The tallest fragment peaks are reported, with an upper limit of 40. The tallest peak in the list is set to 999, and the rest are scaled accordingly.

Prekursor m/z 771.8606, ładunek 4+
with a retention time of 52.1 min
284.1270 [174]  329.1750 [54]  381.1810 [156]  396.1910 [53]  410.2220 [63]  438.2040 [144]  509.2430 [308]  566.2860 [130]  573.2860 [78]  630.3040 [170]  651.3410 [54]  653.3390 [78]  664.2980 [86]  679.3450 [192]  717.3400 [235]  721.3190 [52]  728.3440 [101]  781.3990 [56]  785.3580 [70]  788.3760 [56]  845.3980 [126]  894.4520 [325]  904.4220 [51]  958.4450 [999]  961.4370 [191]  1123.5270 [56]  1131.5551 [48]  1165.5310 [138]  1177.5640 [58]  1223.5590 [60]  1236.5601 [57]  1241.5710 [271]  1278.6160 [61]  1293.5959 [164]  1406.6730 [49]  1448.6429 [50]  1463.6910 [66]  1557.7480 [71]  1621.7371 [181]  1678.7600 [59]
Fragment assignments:
284.1270: internal PGE
381.1810: internal P[Oxidation]GPP[Oxidation]
396.1910: internal P[Oxidation]GPQ
438.2040: internal P[Oxidation]GPP[Oxidation]G
573.2860: y5+
630.3040: y6+
679.3450: b8+
717.3400: y7+
788.3760: y8+
845.3980: y9+
958.4450: y10+
1131.5551: b13+
1223.5590: y13-H2O+
1241.5710: y13+
1278.6160: b14+
1406.6730: b15+
1448.6429: y31-H2O++
1463.6910: b16+
1621.7371: y17+
1678.7600: y18+
Best candidate: GLP[Oxidation]GPP[Oxidation]GAP[Oxidation]GPQGFQGPPGEPGEP[Oxidation]GASGPMGP[Oxidation]R (confidence 30%); else other (confidence 70%)
Measured neutral mass: 3083.413 Da

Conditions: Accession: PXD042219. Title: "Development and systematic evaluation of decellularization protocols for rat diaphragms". The sample comes from Rattus norvegicus. The sample was digested using trypsin. The mass spectrometer was impact II.